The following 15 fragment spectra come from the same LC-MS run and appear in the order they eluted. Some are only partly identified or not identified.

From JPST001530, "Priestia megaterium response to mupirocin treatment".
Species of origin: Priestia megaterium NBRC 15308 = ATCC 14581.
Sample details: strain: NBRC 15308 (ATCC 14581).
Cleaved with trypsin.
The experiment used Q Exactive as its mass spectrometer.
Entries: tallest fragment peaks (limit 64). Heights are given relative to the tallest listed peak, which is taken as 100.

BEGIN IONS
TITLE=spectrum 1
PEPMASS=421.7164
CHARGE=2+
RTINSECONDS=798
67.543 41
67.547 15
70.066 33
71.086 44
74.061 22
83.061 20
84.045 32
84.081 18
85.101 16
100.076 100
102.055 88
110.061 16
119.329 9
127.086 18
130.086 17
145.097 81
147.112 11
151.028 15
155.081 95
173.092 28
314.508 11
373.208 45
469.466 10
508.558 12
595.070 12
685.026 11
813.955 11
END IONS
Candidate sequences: no reliable match

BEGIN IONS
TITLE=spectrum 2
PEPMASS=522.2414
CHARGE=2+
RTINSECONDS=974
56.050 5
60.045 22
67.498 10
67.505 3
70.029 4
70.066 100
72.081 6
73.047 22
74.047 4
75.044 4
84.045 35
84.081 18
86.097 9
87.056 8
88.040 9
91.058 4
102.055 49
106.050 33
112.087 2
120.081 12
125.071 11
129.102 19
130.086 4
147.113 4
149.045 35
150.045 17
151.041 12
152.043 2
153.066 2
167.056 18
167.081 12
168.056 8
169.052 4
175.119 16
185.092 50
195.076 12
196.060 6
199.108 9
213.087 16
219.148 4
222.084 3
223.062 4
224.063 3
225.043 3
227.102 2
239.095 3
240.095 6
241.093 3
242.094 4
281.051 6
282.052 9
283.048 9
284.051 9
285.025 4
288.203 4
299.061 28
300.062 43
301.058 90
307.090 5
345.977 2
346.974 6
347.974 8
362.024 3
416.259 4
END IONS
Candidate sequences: unassigned

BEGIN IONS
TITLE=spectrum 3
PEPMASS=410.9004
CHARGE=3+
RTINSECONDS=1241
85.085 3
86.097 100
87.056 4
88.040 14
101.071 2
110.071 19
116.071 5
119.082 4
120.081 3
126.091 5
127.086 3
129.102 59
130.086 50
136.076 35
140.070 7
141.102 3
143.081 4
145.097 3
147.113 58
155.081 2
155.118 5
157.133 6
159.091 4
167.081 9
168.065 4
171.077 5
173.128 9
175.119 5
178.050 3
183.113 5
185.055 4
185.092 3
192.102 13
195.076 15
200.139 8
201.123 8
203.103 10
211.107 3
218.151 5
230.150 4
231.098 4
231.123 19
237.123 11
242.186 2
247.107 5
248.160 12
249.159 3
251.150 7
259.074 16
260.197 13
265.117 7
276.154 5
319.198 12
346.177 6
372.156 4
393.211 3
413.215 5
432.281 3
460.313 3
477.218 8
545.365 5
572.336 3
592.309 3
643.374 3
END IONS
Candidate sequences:
1. DNKHLYTVIK - 45%
Matched peaks:
86.097 immonium L/I
87.056 immonium N
88.040 a1
110.071 immonium H
129.102 y1-H2O
130.086 y1-NH3
136.076 immonium Y
147.113 y1
171.077 b3-NH3(2+)
173.128 internal-TV-CO
183.113 internal-TV-H2O
201.123 internal-TV
237.123 internal-YT-CO
242.186 y2-H2O
247.107 internal-YT-H2O
251.150 internal-HL
260.197 y2
265.117 internal-YT
460.313 y4
477.218 b4-H2O

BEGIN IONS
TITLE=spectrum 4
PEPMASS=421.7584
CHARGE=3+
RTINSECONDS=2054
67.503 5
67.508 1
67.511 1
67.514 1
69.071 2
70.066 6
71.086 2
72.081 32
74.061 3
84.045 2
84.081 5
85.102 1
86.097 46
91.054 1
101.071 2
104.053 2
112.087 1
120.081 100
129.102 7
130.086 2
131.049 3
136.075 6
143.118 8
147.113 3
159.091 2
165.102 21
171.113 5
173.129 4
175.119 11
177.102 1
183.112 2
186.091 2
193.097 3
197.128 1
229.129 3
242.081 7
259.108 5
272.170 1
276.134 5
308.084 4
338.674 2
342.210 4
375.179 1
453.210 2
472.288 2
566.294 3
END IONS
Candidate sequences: no peptide assigned

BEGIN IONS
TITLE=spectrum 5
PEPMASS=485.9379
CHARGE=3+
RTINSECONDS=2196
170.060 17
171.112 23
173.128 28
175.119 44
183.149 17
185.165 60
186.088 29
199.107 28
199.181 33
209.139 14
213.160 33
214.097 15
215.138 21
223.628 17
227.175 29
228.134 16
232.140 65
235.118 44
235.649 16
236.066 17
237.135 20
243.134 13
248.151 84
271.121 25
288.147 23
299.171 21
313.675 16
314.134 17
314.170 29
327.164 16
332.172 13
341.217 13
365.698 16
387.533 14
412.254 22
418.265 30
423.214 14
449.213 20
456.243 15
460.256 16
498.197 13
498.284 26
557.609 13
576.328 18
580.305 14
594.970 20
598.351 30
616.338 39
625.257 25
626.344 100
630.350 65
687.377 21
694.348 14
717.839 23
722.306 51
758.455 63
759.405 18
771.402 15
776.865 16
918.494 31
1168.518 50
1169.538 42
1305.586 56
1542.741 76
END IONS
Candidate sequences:
1. MRPLQISPDTAVK - 75%
Matched peaks:
271.121 b2-NH3
288.147 b2
313.675 b5(2+)
418.265 y4
498.284 b4
598.351 a5
626.344 b5
630.350 y6

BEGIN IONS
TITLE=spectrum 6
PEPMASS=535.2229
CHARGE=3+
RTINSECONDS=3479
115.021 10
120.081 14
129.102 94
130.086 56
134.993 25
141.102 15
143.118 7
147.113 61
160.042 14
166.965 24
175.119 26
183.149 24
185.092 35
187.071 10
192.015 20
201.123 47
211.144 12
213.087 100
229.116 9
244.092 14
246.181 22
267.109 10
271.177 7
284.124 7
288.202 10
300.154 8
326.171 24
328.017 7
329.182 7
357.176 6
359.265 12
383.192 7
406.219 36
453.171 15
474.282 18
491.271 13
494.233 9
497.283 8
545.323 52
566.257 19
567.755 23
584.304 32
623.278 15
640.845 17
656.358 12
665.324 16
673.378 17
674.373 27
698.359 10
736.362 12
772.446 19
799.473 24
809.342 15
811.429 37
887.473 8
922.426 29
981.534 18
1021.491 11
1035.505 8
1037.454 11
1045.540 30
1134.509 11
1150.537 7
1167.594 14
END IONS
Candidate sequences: no reliable match

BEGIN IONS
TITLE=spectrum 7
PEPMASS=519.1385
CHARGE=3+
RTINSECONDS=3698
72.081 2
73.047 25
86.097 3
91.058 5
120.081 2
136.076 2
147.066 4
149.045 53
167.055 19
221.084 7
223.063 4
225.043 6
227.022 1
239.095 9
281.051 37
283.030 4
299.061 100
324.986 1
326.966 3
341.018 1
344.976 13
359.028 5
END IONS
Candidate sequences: none found

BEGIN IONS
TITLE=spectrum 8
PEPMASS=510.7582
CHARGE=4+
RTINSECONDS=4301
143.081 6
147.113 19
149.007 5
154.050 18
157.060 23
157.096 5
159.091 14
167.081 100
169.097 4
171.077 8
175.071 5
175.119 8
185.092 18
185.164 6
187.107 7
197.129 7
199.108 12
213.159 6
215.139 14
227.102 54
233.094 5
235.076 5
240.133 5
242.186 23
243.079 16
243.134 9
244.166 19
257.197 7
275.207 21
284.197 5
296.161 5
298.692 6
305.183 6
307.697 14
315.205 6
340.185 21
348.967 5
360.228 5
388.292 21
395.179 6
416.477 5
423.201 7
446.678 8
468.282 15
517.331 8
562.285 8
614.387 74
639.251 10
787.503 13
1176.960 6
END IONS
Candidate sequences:
1. EMSDVDAHWELIPEIKK - 90%
Matched peaks:
147.113 y1
159.091 immonium W
233.094 a2
243.079 b2-H2O
257.197 y2-H2O
275.207 y2
298.692 y5-H2O(2+)
307.697 y5(2+)
340.185 internal-IPE
388.292 y3
395.179 internal-AHW
423.201 internal-VDAH
468.282 internal-PEIK
517.331 y4
614.387 y5

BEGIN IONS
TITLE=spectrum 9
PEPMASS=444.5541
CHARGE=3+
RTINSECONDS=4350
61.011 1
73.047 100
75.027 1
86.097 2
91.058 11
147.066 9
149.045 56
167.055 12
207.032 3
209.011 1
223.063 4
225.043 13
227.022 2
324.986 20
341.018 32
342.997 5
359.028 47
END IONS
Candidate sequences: no reliable match

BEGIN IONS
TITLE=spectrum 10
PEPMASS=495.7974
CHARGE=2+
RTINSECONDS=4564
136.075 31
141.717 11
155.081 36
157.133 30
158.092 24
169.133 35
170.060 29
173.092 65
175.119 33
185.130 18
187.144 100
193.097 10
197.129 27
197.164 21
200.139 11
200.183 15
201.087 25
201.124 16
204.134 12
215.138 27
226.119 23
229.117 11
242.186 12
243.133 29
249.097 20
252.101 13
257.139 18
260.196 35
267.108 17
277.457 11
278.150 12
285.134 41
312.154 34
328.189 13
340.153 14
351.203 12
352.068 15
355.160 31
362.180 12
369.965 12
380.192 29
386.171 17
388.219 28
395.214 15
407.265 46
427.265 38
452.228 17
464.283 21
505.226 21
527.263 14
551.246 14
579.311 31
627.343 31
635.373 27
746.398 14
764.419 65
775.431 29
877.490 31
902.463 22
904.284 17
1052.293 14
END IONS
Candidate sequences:
1. LLEEVFLK - 90%
Matched peaks:
242.186 y2-H2O
260.196 y2
407.265 y3
635.373 y5
746.398 y6-H2O
764.419 y6
877.490 y7

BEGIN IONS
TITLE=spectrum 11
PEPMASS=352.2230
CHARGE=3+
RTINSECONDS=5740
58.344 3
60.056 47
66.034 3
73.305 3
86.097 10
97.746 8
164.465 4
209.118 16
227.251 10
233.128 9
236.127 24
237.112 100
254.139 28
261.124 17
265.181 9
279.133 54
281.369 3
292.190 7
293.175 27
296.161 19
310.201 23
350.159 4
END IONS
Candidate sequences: no reliable match

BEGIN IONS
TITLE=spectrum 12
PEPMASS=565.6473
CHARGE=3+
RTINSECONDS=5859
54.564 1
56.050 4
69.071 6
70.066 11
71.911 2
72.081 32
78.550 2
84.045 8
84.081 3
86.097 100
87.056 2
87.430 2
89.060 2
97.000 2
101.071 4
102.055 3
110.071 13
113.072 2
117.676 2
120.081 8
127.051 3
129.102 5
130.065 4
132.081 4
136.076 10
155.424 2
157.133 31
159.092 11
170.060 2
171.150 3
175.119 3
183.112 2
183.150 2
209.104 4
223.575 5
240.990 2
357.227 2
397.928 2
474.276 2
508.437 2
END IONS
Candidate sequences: none found

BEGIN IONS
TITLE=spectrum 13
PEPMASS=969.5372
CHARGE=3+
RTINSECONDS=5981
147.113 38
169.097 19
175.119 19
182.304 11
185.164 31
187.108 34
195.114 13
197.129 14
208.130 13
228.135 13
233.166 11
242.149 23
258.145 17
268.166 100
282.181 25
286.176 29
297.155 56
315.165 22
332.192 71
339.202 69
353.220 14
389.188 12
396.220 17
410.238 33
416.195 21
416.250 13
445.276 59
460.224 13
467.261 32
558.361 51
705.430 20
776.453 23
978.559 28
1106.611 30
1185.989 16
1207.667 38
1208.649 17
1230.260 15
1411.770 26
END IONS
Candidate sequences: no reliable match
Some peaks fit a peptide that may have been co-isolated: VSVIGAGFTGATTAFLIGQK, 2+, precursor 969.54. Ions: y1 147.113, b2 187.108, b3 286.176, y3 332.192, y4 445.276, y5 558.361, y6 705.430, y9 978.559, y12 1207.667

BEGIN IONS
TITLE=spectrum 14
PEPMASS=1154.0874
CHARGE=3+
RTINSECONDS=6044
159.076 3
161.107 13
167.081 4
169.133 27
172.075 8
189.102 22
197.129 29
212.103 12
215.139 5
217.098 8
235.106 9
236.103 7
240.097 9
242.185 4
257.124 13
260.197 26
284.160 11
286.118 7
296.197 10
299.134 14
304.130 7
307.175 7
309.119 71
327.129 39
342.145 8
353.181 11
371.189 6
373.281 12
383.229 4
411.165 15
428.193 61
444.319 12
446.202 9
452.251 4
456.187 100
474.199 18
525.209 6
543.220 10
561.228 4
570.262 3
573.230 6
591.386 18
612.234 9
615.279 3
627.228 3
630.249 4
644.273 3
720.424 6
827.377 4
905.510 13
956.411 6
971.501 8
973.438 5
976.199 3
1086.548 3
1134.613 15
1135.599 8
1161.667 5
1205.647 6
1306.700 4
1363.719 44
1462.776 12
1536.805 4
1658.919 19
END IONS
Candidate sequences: unidentified

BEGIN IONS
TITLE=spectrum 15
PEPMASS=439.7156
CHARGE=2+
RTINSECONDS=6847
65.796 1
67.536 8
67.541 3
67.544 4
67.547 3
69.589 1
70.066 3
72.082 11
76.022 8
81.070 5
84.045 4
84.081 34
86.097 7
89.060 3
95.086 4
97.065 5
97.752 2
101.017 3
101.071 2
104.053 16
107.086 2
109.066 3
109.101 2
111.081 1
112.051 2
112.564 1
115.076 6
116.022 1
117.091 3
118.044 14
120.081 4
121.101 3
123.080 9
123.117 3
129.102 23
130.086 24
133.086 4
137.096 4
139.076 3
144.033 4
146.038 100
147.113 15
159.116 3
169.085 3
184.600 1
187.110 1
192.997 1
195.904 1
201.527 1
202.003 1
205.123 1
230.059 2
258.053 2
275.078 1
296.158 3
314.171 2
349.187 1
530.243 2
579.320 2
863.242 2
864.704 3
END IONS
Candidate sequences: none found